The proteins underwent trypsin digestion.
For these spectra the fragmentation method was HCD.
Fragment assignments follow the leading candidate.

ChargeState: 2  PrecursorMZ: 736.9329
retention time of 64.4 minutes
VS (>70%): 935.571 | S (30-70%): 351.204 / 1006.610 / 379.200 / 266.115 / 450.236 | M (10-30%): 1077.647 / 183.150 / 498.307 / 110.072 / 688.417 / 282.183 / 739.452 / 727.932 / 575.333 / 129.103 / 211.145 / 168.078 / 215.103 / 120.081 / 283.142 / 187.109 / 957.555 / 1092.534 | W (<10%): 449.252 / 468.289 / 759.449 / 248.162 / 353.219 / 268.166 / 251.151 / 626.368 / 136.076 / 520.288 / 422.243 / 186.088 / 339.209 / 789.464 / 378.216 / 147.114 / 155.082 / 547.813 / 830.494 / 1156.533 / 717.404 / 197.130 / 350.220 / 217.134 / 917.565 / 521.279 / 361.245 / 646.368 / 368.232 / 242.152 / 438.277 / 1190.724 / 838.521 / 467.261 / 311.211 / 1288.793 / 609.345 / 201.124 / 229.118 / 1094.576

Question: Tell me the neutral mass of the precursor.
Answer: Computed: 1471.851 Da. Method: (m/z − 1.00728) × 2.

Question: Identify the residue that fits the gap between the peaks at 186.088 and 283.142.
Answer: Peak-to-peak difference 97.054; matches proline (P), residue mass 97.053.

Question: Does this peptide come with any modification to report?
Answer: The answer is no.

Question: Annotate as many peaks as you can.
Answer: y1 +K at 147.114; y2 +T at 248.162; y3 +L at 361.245; y4 +H at 498.307; y5 +Q at 626.368; y6 +L at 739.452; y7 +V at 838.521; y8 +P at 935.571; y8(2+) at 468.289; y9 +A at 1006.610; y10 +A at 1077.647; y11 +L at 1190.724; b2 +QG at 186.088; b3 +P at 283.142; b5 +LA at 467.261; y1-H2O at 129.103; y5-NH3 at 609.345; y8-H2O at 917.565; b2-H2O at 168.078; b3-NH3 at 266.115; b4-H2O at 378.216; b4-NH3 at 379.200; b5-H2O at 449.252; b5-NH3 at 450.236; b6-H2O at 520.288; b6-NH3 at 521.279; b8-NH3 at 717.404; b10-H2O at 957.555; b11-H2O(2+) at 547.813; p-H2O(2+) at 727.932; int. GP at 155.082; int. PL-CO at 183.150; int. PV at 197.130; int. PL at 211.145; int. LQ at 242.152; int. HL at 251.151; int. GPL at 268.166; int. PLA at 282.183; int. PLAA at 353.219; int. PVLQH at 575.333; int. PVLQHL at 688.417; immonium H at 110.072

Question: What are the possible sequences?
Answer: QGPLAAPVLQHLTK
Estimated confidence: 99%

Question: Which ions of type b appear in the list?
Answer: b2, b3 and b5.